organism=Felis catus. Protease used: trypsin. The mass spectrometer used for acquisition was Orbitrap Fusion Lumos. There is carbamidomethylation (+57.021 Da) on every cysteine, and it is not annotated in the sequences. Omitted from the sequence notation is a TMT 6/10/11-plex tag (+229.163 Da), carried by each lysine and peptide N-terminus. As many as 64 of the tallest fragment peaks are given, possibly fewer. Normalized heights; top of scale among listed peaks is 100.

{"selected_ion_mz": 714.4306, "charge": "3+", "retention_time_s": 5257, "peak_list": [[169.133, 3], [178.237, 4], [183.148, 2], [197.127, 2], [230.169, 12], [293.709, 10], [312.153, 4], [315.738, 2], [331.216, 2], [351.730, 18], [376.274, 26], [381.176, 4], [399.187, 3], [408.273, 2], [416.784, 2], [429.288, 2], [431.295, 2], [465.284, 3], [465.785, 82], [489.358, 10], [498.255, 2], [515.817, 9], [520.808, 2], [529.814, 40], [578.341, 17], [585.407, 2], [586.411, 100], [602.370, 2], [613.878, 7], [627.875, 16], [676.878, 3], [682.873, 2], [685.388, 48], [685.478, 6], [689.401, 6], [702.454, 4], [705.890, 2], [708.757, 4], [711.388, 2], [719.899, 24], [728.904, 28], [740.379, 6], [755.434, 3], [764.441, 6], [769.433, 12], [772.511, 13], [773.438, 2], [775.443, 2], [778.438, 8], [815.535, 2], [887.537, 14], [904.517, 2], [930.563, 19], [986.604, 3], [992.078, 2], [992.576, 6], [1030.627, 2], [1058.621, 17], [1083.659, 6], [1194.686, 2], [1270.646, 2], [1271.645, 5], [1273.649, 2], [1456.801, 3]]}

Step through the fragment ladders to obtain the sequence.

With a charge of 3+, the precursor at m/z 714.4306 amounts to 2140.270 Da as a neutral molecule.

Reading the y ions from the C-terminus, with water plus a proton (19.018) as the start:
y1 376.274: +357.256 = K(+229.16)
y2 489.358: +113.084 = L/I
y3 586.411: +97.053 = P
y4 685.478: +99.067 = V
y5 772.511: +87.033 = S
y6 887.537: +115.026 = D
y7 986.604: +99.067 = V
y8 1083.659: +97.055 = P
From the last y ion up to MH+: 1057.62 = an unread stretch

b series, N-terminal end first, starting from the mass of a proton (1.007):
b2 702.454: +701.447 = perhaps D + K(+229.16), after taking off the terminal +229.16 (order unknown)
b3 815.535: +113.081 = L/I
b4 930.563: +115.028 = D
b5 1058.621: +128.058 = Q
b ion 1456.801: +398.180 = an unread stretch

What the steps support is <gap 701.447>LDQPVDSVPLK; they leave the rest open. Mass does not tell L from I, so L stands for either.

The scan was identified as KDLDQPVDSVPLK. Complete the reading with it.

[TMT6plex]-K[TMT6plex]D accounts for the 701.447 gap (calc. 701.448).
The whole peptide comes to 2140.271 Da, against 2140.270 measured.

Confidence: 0.99
Peak labels: 169.13 [PV-CO internal], 197.13 [PV internal], 230.17 [tag ion], 293.71 [y3 2+], 312.15 [PVD internal], 351.73 [b2 2+], 376.27 [y1], 399.19 [PVDS internal], 408.27 [b3 2+], 465.79 [b4 2+], 489.36 [y2], 498.26 [PVDSV internal], 520.81 [b5-H2O 2+], 529.81 [b5 2+], 578.34 [b6 2+], 586.41 [y3], 627.88 [b7 2+], 676.88 [b8-NH3 2+], 685.39 [b8 2+], 685.48 [y4], 702.45 [b2], 708.76 [precursor-NH3 3+], 719.90 [b9-H2O 2+], 728.90 [b9 2+], 769.43 [b10-H2O 2+], 772.51 [y5], 778.44 [b10 2+], 815.54 [b3], 887.54 [y6], 930.56 [b4], 986.60 [y7], 1030.63 [a5], 1058.62 [b5], 1083.66 [y8], 1194.69 [y9-NH3], 1456.80 [b9]